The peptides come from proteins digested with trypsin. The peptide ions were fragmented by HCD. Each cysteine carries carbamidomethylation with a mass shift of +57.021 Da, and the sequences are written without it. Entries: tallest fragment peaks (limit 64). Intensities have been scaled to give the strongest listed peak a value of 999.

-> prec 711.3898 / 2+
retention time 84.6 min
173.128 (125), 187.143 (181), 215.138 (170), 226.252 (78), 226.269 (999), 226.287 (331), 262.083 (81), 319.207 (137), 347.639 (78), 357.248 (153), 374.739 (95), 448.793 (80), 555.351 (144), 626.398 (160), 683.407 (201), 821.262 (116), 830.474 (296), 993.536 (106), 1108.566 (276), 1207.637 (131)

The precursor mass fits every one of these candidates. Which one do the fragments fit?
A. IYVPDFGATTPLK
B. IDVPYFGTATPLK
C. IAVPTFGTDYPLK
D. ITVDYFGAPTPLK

Option D. The number of matched b and y ions is 1 for A, 1 for B, 1 for C and 8 for D.

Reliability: confident
Interpreted peaks: 187.143 is a2, 215.138 is b2, 357.248 is y3, 555.351 is y5, 683.407 is y7, 830.474 is y8, 993.536 is y9, 1108.566 is y10, 1207.637 is y11